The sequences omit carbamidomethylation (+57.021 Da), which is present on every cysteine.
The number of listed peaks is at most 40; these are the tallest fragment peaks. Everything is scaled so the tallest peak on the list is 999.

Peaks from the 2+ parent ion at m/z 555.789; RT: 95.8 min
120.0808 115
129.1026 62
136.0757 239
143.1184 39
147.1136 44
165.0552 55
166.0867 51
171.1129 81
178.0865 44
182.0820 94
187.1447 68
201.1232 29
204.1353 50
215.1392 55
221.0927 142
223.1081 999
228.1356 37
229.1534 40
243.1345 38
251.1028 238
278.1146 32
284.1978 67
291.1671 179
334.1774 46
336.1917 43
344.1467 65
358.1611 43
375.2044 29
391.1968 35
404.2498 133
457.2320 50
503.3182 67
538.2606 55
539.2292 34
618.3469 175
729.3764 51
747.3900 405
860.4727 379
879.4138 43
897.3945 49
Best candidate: SYIEDVLSGK
Estimated confidence: near certain, 99%
PTMs: none; Protein's organism: Danio rerio; Observed mass: 1109.563 Da; Peptide ends: one end was not made by the enzyme
Peak assignments:
129.1026  y_1-H2O
136.0757  imm. Y
147.1136  y_1
201.1232  int(LS)
204.1353  y_2
215.1392  int(IE-CO)
223.1081  a_2
243.1345  int(IE)
251.1028  b_2
291.1671  y_3
336.1917  a_3
344.1467  int(EDV)
358.1611  int(IED)
404.2498  y_4
457.2320  int(IEDV)
503.3182  y_5
618.3469  y_6
729.3764  y_7-H2O
747.3900  y_7
860.4727  y_8

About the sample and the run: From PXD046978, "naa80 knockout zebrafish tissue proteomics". Sample: Danio rerio. Zebrafish carrying CRISPR knockout alleles of naa80, the actin N-terminal acetyltransferase, were used to test whether Naa80 acetylates actins in vivo. Skeletal muscle, heart and gut from wild-type, heterozygous and homozygous (two allele) adult fish were analysed by shotgun proteomics to read actin N-terminal acetylation status. Conditions of this sample: material: gut; genotype: wild type. The digestion used trypsin. Spectra were recorded on Orbitrap Exploris 480 using HCD fragmentation.